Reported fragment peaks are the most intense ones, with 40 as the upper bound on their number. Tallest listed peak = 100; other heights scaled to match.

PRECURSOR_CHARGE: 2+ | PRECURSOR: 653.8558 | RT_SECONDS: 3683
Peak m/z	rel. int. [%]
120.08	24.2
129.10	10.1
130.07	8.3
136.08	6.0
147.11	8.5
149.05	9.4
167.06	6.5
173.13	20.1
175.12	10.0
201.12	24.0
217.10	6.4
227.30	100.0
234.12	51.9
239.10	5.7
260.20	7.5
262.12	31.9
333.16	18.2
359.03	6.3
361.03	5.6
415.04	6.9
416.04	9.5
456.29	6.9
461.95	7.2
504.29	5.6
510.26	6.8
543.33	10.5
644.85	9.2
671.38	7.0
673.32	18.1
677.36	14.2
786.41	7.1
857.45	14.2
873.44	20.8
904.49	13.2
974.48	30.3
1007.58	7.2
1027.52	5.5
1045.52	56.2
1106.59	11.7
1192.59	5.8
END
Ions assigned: a2+ = 173.13, y1+ = 175.12, b2+ = 201.12, parent-H2O++ = 644.85, y5+ = 677.36, y7+ = 904.49, y9+ = 1106.59
Candidates, best first: {"SLTTNIM[+15.9949]EILR": 0.70}

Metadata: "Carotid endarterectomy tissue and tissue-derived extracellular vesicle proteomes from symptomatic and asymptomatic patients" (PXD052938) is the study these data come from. Organism(s): Homo sapiens. Enzyme: trypsin. Instrument = Orbitrap Exploris 480; fragmentation = HCD.